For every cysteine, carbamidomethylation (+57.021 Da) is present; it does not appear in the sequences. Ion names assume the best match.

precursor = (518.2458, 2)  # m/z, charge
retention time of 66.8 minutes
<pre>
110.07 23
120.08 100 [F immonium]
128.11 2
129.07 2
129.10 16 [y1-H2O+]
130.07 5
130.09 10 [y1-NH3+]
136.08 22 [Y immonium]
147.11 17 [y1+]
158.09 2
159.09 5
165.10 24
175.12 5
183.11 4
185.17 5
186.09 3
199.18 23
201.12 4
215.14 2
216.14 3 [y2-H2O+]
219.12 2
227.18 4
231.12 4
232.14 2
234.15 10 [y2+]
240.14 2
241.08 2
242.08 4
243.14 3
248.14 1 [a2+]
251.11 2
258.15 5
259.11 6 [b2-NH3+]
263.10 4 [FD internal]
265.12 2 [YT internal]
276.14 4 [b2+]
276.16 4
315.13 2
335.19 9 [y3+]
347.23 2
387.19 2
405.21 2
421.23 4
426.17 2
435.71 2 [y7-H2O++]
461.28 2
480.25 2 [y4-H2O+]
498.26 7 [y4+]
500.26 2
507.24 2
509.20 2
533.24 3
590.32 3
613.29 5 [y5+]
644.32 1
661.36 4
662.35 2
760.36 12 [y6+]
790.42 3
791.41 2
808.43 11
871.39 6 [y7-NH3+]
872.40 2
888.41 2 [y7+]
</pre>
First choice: FQFDYTSK (prob. 99%)
Theoretical neutral mass: 1034.4709 Da | Share of listed intensity explained: 55% | Cleavages seen: 7 of 7 | Protein match: Serpin domain-containing protein (693100, A0A8R2QXL9) | Location: 339-346 | Species: Bombyx mori | Observed mass: 1034.477 Da | Stretches of unproven order: none

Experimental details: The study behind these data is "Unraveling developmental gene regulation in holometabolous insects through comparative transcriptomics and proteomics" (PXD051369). In terms of species, the sample is from Bombyx mori. Sample details: material: whole animal; time: egg, freshly laid (white); stage: egg. Proteolysis was carried out with trypsin. The fragmentation method was HCD, and the measurements were made on Orbitrap Exploris 480.